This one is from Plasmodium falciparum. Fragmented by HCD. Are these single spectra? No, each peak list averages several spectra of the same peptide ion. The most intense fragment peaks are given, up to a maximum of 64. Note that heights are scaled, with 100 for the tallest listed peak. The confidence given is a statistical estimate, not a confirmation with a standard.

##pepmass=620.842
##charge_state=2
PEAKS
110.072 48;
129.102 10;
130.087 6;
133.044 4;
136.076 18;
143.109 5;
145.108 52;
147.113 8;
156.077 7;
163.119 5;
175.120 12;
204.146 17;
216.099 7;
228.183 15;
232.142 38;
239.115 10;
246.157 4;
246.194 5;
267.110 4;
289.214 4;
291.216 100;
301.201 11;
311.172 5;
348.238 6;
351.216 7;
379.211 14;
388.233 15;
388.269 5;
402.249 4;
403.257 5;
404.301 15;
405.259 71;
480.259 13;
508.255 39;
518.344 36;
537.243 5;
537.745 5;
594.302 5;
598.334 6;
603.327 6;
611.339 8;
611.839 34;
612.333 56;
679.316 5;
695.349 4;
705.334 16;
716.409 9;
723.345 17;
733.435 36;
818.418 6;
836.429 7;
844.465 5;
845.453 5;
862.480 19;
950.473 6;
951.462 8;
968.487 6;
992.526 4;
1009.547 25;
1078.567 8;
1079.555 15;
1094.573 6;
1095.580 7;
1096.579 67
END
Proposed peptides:
1) (itraq4)-SFENTLNK(itraq4) (almost certain, 99%)
Molecular formula: C49[13C]6H89N13[15N]2O17
Share of listed intensity explained: 64%
Order taken from the database: N4-T5
Identified fragments: 145.108 -> whole tag; 204.146 -> a1; 216.099 -> internal-NT; 232.142 -> b1; 291.216 -> y1; 351.216 -> a2; 379.211 -> b2; 388.233 -> y2-NH3; 405.259 -> y2; 480.259 -> a3; 508.255 -> b3; 518.344 -> y3; 611.839 -> p-H2O++; 612.333 -> p-NH3++; 695.349 -> a5; 705.334 -> b5-H2O; 716.409 -> y5-NH3; 723.345 -> b5; 733.435 -> y5; 818.418 -> b6-H2O; 836.429 -> b6; 844.465 -> y6-H2O; 845.453 -> y6-NH3; 862.480 -> y6; 950.473 -> b7; 992.526 -> y7-NH3; 1009.547 -> y7